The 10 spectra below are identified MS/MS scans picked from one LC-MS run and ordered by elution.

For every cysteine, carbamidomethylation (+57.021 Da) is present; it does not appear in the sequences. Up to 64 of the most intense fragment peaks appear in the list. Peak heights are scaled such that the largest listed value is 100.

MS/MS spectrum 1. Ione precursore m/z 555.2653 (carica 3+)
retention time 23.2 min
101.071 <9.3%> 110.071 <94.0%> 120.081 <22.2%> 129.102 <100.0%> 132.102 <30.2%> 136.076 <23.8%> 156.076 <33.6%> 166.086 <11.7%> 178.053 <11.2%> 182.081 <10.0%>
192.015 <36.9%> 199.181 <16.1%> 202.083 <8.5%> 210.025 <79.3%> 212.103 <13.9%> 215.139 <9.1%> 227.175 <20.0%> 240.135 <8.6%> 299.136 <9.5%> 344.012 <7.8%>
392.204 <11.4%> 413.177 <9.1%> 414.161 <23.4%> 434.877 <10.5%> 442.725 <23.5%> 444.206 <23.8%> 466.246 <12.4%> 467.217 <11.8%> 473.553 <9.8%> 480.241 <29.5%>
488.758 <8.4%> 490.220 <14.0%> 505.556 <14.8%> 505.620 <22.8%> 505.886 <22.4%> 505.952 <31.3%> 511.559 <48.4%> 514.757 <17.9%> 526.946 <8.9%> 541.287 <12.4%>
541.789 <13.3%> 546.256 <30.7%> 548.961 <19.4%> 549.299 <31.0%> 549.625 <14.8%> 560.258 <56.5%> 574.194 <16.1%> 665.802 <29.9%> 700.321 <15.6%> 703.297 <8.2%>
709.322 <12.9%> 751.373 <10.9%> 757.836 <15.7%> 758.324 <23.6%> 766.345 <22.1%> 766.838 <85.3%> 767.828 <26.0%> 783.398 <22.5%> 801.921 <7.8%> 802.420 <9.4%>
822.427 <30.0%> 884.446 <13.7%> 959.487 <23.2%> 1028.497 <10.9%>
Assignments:
Imm-H 110.071
y1 132.102
int PNS 299.136
int PNSN 413.177
b4 480.241
b10^2 560.258
b12^2 665.802
b13-H2O^2 700.321
b13^2 709.322
b7 751.373
b14-NH3^2 757.836
b14^2 766.345
b8 822.427
b9 959.487
Peptide: HERGASIAHCPNSNL at M+1 (confidence 98%)

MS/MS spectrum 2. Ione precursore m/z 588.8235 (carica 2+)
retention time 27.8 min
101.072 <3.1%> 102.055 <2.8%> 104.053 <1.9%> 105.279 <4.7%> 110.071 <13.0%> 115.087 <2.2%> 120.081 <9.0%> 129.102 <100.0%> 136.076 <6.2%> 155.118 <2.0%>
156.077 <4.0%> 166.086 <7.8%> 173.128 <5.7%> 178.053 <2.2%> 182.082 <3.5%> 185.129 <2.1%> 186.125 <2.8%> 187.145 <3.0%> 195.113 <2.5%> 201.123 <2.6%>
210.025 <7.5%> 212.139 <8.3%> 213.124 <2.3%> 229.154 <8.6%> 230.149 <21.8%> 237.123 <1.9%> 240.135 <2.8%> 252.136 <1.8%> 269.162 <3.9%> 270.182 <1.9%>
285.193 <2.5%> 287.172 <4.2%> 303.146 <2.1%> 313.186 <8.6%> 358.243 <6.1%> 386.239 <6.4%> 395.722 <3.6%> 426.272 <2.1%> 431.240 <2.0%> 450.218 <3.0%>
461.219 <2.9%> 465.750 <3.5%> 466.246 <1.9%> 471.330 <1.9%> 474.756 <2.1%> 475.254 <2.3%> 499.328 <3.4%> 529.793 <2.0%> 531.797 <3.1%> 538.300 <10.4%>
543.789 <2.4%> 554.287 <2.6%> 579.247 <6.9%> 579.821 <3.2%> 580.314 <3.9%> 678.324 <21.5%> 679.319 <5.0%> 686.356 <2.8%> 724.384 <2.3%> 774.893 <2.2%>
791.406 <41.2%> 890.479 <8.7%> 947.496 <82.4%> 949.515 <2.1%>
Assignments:
Imm-E 102.055
Imm-M 104.053
int KG 186.125
b2-H2O 212.139
b2-NH3 213.124
b2 230.149
b3-H2O 269.162
int GVI 270.182
int KGV 285.193
b3 287.172
a4 358.243
b4 386.239
y4 450.218
a5 471.330
b5 499.328
y10-NH3^2 529.793
y10^2 538.300
y5 579.247
p-H2O^2 579.821
p-NH3^2 580.314
y6 678.324
y7 791.406
y8 890.479
y9 947.496
Peptide: TKGVIVERSGM (confidence 99%)

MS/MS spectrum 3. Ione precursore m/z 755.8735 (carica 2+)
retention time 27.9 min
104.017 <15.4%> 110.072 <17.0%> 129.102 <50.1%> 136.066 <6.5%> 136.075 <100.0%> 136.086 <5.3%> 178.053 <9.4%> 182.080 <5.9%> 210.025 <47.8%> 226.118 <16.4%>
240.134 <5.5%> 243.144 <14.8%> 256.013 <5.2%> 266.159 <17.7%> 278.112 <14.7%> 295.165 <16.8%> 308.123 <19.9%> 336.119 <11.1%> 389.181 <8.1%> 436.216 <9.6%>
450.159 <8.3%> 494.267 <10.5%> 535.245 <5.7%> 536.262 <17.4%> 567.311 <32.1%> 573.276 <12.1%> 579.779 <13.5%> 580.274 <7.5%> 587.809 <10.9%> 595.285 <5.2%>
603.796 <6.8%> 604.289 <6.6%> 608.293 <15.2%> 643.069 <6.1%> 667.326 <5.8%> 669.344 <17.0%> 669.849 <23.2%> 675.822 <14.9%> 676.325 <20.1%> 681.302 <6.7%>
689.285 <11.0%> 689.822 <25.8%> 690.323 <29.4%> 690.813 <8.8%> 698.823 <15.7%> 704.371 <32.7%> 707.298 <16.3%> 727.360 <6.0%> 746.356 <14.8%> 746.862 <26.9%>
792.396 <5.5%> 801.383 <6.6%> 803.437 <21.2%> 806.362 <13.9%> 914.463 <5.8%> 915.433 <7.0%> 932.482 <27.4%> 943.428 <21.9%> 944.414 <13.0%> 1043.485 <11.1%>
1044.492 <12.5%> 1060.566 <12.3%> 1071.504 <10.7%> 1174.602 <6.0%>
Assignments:
Imm-H 110.072
Imm-Y 136.075
int NK 243.144
int HK 266.159
int YN 278.112
y2 295.165
a3 308.123
b3 336.119
int KSGY 436.216
b4 450.159
int KEVH 494.267
b9^2 536.262
y5 567.311
b10^2 579.779
y10^2 587.809
b11^2 608.293
y11^2 669.344
y11^2 isotope 669.849
b12-NH3^2 681.302
b6-H2O 689.285
b12^2 689.822
b12^2 isotope 690.323
y6 704.371
b6 707.298
p-H2O^2 746.356
p-NH3^2 746.862
y7 803.437
b7 806.362
y8-H2O 914.463
a8 915.433
y8 932.482
b8 943.428
y9 1060.566
b9 1071.504
y10 1174.602
Peptide: GDYNKEVHKSGYL at M+1 (confidence 99%)

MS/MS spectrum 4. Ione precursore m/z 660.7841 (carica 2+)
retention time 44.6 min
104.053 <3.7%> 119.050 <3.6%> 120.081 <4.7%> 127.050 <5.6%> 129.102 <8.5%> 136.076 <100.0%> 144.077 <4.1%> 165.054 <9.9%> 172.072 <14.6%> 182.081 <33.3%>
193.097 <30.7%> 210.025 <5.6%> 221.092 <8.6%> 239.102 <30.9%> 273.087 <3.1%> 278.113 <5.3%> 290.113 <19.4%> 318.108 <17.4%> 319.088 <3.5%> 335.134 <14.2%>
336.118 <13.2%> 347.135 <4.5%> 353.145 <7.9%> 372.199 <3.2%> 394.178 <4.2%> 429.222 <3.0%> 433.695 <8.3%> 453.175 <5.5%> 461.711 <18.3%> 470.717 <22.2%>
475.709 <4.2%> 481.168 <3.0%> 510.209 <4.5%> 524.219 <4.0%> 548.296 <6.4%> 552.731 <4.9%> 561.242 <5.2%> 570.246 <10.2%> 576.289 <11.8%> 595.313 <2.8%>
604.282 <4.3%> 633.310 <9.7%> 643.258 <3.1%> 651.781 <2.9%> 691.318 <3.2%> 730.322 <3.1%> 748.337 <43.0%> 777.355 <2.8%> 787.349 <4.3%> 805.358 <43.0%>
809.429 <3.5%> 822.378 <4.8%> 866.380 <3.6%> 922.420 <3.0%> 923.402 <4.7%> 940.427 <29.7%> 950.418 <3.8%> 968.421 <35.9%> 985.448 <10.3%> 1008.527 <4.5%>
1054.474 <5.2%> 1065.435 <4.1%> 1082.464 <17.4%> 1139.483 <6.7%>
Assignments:
Imm-F 120.081
b2-H2O 127.050
Imm-Y 136.076
int NG-CO 144.077
int NG 172.072
y1 182.081
y2-H2O 221.092
y2 239.102
int YN 278.113
y3-H2O 335.134
y3-NH3 336.118
y3 353.145
b4 372.199
b9-H2O^2 394.178
b5 429.222
b10-H2O^2 475.709
a6 548.296
b12-H2O^2 561.242
b12^2 570.246
b6 576.289
b7 633.310
p-H2O^2 651.781
b8-H2O 730.322
b8 748.337
b9-H2O 787.349
b9 805.358
a10 940.427
b10-H2O 950.418
b10 968.421
a11 1054.474
b11-NH3 1065.435
b11 1082.464
b12 1139.483
Peptide: GSGR(me)GFGDGYNGY (confidence 85%)

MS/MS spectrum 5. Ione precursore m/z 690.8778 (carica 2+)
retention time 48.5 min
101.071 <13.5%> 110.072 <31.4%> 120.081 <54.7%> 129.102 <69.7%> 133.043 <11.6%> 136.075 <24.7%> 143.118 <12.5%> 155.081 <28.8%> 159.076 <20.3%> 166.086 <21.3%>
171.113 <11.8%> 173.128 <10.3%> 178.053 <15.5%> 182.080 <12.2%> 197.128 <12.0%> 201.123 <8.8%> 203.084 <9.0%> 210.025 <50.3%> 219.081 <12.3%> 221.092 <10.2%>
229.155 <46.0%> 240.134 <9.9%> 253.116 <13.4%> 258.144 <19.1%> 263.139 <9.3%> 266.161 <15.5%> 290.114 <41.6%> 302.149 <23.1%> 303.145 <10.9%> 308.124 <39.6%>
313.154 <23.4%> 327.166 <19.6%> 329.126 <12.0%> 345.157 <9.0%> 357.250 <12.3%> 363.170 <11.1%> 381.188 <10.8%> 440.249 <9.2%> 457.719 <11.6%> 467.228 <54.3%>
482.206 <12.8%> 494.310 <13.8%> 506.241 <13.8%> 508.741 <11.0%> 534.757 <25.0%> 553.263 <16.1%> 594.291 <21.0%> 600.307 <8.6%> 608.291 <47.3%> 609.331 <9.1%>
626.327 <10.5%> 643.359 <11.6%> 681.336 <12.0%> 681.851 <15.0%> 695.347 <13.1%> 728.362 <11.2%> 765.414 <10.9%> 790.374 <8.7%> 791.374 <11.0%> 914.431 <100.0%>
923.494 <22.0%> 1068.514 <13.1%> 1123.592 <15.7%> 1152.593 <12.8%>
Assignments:
Imm-Q 101.071
Imm-H 110.072
b2 159.076
y2 229.155
b3-H2O 240.134
b3 258.144
b4-H2O 327.166
y3 357.250
b5-H2O 440.249
y4 494.310
y5 609.331
y8 923.494
y10 1123.592
b11 1152.593
Peptide: TGVSISQVN(deam)HKPL (confidence 98%)

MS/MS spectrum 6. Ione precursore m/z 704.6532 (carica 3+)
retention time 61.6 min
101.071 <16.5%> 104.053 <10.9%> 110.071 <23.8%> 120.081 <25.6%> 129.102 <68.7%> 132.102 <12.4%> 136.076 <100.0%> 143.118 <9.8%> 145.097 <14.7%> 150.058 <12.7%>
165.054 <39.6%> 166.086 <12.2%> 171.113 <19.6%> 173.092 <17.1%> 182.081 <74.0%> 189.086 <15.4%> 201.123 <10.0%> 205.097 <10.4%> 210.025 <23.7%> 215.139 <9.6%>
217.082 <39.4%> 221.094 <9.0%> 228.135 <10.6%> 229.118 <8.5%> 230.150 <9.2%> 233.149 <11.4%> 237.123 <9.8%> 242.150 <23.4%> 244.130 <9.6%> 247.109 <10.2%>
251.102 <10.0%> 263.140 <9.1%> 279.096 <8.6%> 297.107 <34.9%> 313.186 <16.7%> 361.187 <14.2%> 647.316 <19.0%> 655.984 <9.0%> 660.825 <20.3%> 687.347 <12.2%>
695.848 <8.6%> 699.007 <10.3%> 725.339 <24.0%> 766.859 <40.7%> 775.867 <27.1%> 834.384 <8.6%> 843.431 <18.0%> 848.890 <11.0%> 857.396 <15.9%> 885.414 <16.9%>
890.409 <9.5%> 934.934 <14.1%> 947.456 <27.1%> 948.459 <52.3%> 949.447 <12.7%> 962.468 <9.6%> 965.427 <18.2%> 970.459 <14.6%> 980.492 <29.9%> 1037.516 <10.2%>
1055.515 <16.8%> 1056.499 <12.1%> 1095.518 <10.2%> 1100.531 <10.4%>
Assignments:
Imm-Q 101.071
Imm-M 104.053
Imm-H 110.071
Imm-Y 136.076
y1 182.081
y2-H2O 279.096
y2 297.107
b12^2 660.825
b6 687.347
b13^2 725.339
b14-H2O^2 766.859
b14^2 775.867
b8 843.431
b15-NH3^2 848.890
b15^2 857.396
b17^2 965.427
b9 980.492
Peptide: KGMQELGVHPDQETYTDY at M+1 (confidence 99%)

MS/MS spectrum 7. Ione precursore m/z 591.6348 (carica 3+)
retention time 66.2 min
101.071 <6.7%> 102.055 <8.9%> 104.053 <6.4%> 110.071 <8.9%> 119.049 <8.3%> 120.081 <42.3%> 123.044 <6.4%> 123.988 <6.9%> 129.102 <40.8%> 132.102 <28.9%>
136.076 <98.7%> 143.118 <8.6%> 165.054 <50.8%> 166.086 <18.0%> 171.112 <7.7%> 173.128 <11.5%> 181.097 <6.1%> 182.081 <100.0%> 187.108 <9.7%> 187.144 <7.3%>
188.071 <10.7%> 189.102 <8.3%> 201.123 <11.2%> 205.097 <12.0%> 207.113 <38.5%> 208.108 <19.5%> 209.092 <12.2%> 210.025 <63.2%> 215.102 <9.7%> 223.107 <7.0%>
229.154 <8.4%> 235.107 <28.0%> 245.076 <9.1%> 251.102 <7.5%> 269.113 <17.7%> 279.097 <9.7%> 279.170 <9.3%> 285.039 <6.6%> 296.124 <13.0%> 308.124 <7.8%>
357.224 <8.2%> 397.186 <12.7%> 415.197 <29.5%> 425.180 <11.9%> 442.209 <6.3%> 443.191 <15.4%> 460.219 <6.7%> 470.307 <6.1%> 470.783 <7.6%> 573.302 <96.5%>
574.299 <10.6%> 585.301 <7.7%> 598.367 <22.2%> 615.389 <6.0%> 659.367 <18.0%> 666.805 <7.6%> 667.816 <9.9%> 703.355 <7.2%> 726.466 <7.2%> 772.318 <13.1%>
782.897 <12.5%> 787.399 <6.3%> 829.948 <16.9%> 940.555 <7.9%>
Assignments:
Imm-Q 101.071
Imm-E 102.055
Imm-Y 136.076
a2 173.128
y1 182.081
b2 201.123
y2-H2O 251.102
y2 269.113
y3-H2O 308.124
b3 357.224
b4 470.307
b8^2 470.783
p-H2O^3 585.301
b5 598.367
b11^2 659.367
b6 726.466
b14-NH3^2 787.399
b8 940.555
Peptide: SLRIQKVDVYDEGSY at M+1 (confidence 99%)

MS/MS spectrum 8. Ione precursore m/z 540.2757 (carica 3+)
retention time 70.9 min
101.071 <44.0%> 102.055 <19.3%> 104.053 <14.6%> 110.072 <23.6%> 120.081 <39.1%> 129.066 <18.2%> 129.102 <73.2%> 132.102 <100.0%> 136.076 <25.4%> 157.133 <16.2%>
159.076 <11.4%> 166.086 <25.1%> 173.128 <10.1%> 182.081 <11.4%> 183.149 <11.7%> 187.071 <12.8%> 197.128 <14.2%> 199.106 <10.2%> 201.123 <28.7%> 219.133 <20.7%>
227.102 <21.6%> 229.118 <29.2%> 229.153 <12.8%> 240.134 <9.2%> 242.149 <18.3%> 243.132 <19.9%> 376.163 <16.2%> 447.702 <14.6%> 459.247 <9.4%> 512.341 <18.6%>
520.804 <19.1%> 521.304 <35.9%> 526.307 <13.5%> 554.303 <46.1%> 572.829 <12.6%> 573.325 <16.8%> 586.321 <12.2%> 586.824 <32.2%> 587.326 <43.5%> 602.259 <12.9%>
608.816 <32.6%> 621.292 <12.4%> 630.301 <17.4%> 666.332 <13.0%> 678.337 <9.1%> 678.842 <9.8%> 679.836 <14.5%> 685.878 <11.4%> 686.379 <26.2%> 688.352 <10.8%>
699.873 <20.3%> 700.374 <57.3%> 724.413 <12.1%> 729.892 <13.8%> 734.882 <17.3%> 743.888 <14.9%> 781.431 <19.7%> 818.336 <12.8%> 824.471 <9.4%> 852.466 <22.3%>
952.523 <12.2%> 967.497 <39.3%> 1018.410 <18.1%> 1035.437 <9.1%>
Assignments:
Imm-Q 101.071
Imm-E 102.055
y1 132.102
b2-NH3 199.106
y2-H2O 242.149
y2-NH3 243.132
b3 376.163
b5 602.259
b11-H2O^2 621.292
b11^2 630.301
b12^2 679.836
b7 818.336
b9 1018.410
Peptide: KSCPETDAEKLVQL at M+1 (confidence 99%)

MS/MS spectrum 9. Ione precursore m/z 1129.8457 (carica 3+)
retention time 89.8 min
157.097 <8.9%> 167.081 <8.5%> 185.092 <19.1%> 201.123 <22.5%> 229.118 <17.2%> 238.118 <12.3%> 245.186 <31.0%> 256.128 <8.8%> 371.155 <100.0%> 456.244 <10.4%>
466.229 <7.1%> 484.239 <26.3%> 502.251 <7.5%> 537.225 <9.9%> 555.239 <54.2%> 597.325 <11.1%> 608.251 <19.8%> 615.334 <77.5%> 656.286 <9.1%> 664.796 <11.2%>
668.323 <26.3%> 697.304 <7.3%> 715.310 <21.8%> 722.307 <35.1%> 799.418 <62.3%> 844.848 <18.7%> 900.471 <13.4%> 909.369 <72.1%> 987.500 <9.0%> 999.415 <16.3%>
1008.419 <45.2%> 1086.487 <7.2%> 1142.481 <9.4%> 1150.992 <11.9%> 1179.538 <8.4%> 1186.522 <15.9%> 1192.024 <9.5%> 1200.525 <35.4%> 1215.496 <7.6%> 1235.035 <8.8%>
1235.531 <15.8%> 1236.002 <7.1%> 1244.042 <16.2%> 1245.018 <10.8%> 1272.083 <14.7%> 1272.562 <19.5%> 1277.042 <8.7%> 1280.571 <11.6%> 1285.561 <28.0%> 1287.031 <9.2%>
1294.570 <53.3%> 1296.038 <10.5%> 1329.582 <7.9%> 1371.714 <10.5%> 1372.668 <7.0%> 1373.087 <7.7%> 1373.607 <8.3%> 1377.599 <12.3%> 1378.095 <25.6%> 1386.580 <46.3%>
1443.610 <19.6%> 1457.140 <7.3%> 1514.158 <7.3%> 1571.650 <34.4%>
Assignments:
int PS-CO 157.097
int PS-H2O 167.081
int PS 185.092
int TV 201.123
int DI 229.118
int PSA-H2O 238.118
y2 245.186
int PSA 256.128
int PSAD 371.155
int PTPST 484.239
int PSPSAD 555.239
y6-H2O 597.325
b11^2 608.251
y6 615.334
b12-NH3^2 656.286
b12^2 664.796
b6-H2O 697.304
b6 715.310
b13^2 722.307
y8 799.418
b16^2 844.848
y9 900.471
b17^2 909.369
y10 987.500
b19-H2O^2 999.415
b19^2 1008.419
b22-NH3^2 1142.481
b22^2 1150.992
b23^2 1200.525
b11 1215.496
b24-H2O^2 1235.035
b24-NH3^2 1235.531
b24^2 1244.042
b25-H2O^2 1285.561
b25^2 1294.570
y14 1371.714
b27-H2O^2 1377.599
b27-NH3^2 1378.095
b13 1443.610
b30^2 1514.158
Peptide: DDGRRDPSSNDIN(deam)GGMEPTPSTVSTPSPSADLL at M+1 (confidence 90%)

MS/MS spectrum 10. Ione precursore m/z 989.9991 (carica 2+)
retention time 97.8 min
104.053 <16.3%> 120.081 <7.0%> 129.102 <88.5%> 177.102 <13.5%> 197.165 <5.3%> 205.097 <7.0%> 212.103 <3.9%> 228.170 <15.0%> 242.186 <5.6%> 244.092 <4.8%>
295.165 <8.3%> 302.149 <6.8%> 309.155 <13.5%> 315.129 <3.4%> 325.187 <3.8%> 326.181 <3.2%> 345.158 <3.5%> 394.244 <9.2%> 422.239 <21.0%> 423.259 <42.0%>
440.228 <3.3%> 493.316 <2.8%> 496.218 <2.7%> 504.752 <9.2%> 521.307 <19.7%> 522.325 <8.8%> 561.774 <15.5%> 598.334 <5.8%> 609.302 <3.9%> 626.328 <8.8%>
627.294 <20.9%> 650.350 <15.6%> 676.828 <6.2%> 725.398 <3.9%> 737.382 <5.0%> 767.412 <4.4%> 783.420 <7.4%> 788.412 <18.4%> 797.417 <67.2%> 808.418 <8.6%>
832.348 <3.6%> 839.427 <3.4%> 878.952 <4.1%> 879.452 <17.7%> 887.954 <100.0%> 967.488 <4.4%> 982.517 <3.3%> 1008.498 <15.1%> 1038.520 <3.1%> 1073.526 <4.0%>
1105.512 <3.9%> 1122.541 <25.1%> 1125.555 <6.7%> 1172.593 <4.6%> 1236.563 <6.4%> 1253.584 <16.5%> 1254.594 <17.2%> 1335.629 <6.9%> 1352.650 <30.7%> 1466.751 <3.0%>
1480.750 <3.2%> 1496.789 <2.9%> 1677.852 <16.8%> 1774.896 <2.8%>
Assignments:
Imm-M 104.053
Imm-F 120.081
a2 177.102
b2 205.097
y2 295.165
b3 302.149
int PPN 309.155
int AEN 315.129
int PNI 325.187
int NMV 345.158
int PPNI 422.239
y3 423.259
b5-NH3 496.218
int PPNIV 521.307
y4 522.325
a6 598.334
b6-NH3 609.302
b6 626.328
int PPNIVE 650.350
b7 725.398
y6 767.412
y15^2 839.427
y16-H2O^2 878.952
y16^2 887.954
y8 967.488
y9 1038.520
y10 1125.555
y11 1254.594
y13 1466.751
y15 1677.852
y16 1774.896
Peptide: GFPPNIVESAAENMVKLY (confidence 99%)

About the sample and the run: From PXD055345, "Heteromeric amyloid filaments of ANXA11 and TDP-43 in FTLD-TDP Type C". The analysed material came from Homo sapiens. The sample: material: prefrontal cortex, sarkosyl-insoluble filament extract; clinical group: FTLD-TDP type C; extract: sarkosyl-insoluble, chymotrypsin digest; fraction: 2. Peptides were produced with chymotrypsin as the protease. Which instrument and fragmentation? Q Exactive Plus and HCD.